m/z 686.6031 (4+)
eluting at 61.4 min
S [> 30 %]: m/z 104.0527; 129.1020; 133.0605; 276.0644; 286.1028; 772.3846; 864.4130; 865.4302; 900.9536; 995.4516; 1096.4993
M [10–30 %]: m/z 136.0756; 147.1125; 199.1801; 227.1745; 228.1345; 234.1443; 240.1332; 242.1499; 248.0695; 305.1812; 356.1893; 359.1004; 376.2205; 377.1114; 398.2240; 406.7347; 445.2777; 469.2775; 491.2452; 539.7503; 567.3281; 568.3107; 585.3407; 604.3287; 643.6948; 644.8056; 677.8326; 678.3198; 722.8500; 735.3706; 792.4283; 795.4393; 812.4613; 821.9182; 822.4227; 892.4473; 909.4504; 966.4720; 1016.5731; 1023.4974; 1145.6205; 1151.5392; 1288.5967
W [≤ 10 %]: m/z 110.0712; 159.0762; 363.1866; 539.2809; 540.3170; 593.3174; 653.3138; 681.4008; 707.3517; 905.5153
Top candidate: QKAGSIINMASVVGVHGNAGQANYAASK
Reliability: very high
Could also be: none in contention
Molecular formula: C116H191N37O38S
Intensity explained: 56%
Bond coverage: 16 of 27
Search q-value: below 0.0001
Measured neutral mass: 2742.383 Da
Stretches of unproven order: Q1-I6, G14-V15, G17-A19, G20-N23
Assigned peaks: 104.0527 -> immonium M | 110.0712 -> immonium H | 129.1020 -> y1-H2O+ | 136.0756 -> immonium Y | 147.1125 -> y1+ | 159.0762 -> AS internal | 199.1801 -> II-CO internal | 227.1745 -> II internal | 228.1345 -> IN internal | 234.1443 -> y2+ | 240.1332 -> b2-NH3+ | 305.1812 -> y3+ | 376.2205 -> y4+ | 398.2240 -> b8-NH3++ | 406.7347 -> b8++ | 539.2809 -> y5+ | 567.3281 -> b6-H2O+ | 568.3107 -> b6-NH3+ | 585.3407 -> b6+ | 644.8056 -> y13++ | 722.8500 -> y15++ | 772.3846 -> y16++ | 795.4393 -> b8-NH3+ | 812.4613 -> b8+ | 821.9182 -> y17++ | 822.4227 -> y17++ isotope | 865.4302 -> y18++ | 892.4473 -> y19-NH3++ | 900.9536 -> y19++ | 909.4504 -> y9+ | 966.4720 -> y20++ | 1023.4974 -> y21++ | 1151.5392 -> y12+ | 1288.5967 -> y13+
Probably mixed in: DC[Carbamidomethyl]TMEMLQESK, charge 2, m/z 686.28; its peaks: 276.0644 -> b2+ | 363.1866 -> y3+ | 377.1114 -> b3+ | 491.2452 -> y4+ | 604.3287 -> y5+ | 735.3706 -> y6+ | 864.4130 -> y7+ | 995.4516 -> y8+ | 1096.4993 -> y9+

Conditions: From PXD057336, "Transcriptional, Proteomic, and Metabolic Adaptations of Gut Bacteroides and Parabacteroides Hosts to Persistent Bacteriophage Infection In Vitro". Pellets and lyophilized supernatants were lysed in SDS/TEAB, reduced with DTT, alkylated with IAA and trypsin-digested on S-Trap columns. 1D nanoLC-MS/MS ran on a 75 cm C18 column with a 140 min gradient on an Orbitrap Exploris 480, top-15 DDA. Digestion protease: trypsin. Instrument = Orbitrap Exploris 480; fragmentation = HCD.